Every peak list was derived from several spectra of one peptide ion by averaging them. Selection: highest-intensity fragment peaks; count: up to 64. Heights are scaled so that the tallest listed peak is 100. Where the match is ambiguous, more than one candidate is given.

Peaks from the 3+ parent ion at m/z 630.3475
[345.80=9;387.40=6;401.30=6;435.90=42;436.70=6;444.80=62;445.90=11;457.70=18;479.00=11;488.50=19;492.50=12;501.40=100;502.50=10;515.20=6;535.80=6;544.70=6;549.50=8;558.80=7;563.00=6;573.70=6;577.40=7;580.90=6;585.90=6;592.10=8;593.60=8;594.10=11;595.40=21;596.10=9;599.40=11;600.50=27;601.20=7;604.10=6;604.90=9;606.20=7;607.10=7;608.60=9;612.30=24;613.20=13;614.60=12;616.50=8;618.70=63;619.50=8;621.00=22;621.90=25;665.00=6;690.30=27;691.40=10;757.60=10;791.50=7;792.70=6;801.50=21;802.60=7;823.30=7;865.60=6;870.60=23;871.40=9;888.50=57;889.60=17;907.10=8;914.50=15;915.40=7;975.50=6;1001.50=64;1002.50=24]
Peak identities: 690.30: y6; 345.80: y6++; 791.50: y7; 888.50: y8; 444.80: y8++; 975.50: y9; 488.50: y9++; 801.50: b7; 401.30: b7++; 914.50: b8; 457.70: b8++; 1001.50: b9; 501.40: b9++; 435.90: y8-H2O++; 492.50: b9-H2O++; 600.50: b11++ or y11-H2O++; 691.40: y6 isotope; 802.60: b7 isotope; 889.60: y8 isotope; 915.40: b8 isotope; 1002.50: b9 isotope
Proposed sequence: AAYRPLELSPTPSIFAR
Confidence: firm, 99%
Share of listed intensity explained: 54%
Bonds covered: 5 of 16

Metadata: Organism(s): Schizosaccharomyces pombe. Fragmented by CID. Low-resolution MS/MS; allow 0.5 m/z on fragment masses.